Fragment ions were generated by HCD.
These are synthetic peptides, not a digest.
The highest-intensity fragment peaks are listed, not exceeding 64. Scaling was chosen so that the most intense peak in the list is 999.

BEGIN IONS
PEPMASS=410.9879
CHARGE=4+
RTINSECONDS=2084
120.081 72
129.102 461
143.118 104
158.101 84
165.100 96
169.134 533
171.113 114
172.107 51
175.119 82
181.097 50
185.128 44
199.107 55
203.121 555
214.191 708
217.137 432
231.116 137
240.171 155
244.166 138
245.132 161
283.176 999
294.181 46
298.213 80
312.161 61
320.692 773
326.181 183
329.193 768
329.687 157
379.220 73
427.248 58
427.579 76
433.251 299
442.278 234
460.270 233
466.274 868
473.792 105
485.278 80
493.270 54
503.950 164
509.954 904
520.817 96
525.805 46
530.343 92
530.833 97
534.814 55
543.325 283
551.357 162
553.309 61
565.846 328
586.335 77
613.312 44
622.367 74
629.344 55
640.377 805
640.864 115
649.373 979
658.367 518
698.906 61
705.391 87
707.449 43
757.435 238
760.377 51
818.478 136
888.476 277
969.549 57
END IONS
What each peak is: 175.12 = y1+ +R | 329.19 = y3+ +PG | 165.10 = y3++ | 442.28 = y4+ +L | 543.33 = y5+ +T | 640.38 = y6+ +P | 320.69 = y6++ | 649.37 = y11++ | 433.25 = y11+++ | 698.91 = y12++ +V | 466.27 = y12+++ | 509.95 = y13+++ +M | 245.13 = b2+ +LM | 622.37 = y6-H2O+ | 640.86 = y11-NH3++ | 217.14 = a2+ | 171.11 = int PT-CO | 181.10 = int PT-H2O | 199.11 = int PT | 203.12 = int MV-CO | 231.12 = int MV | 658.37 = int PREFK | 120.08 = F immonium
First choice: LMVPREFKPTLPGR (prob. 99%)
Precursor error: -0.4 ppm
Cleavages seen: 8 of 13
Precursor neutral mass: 1639.922 Da